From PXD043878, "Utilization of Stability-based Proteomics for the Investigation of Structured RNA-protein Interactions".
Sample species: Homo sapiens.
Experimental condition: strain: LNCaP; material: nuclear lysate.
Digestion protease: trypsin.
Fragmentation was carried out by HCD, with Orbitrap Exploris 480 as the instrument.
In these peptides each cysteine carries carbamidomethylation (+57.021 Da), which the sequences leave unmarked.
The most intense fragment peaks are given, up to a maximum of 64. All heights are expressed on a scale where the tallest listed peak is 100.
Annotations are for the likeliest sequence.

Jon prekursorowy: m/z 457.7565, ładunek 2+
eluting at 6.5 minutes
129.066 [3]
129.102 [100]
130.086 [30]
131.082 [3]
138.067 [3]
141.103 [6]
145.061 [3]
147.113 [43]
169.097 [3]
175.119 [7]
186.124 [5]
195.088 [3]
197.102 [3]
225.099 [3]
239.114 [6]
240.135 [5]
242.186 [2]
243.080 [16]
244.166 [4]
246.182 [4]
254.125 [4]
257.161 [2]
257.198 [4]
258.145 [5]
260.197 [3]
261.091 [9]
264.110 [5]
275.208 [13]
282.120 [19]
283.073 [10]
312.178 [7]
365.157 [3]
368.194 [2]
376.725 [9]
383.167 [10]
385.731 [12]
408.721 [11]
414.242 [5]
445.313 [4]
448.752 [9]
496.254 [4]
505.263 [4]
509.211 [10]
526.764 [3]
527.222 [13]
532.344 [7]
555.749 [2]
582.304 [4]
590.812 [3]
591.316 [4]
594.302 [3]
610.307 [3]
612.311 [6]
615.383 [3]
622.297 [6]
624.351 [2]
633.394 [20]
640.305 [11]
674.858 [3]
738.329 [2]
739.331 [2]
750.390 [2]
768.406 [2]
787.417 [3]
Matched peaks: {"y_1-H2O+": 129.102, "y_1-NH3+": 130.086, "b_2+": 145.061, "y_1+": 147.113, "int(GH)": 195.088, "int(HT)": 239.114, "int(SGI-H2O)": 240.135, "int(IK)": 242.186, "a_3+": 254.125, "y_2-H2O+": 257.198, "int(SGI)": 258.145, "y_2+": 275.208, "b_3+": 282.120, "b_4-H2O+": 365.157, "y_7-H2O++": 376.725, "b_4+": 383.167, "y_7++": 385.731, "y_8++": 414.242, "y_4+": 445.313, "parent-H2O++": 448.752, "b_6-H2O+": 509.211, "b_6+": 527.222, "y_5+": 532.344, "a_7+": 612.311, "y_6-H2O+": 615.383, "b_7-H2O+": 622.297, "y_6+": 633.394, "b_7+": 640.305, "b_8-H2O+": 750.390, "b_8+": 768.406}
Sequence: SGHTSGIKK [very strong, 99%]
PTMs: none
Formula: C38H67N13O13
Mass error: +0.3 ppm
Explained intensity: 71%
Cleavages seen: 8 of 8
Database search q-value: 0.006
Protein match: Serine-threonine kinase receptor-associated protein (STRAP, Q9Y3F4)
Protein positions: 140-148
Species: Homo sapiens
Order taken from the database: none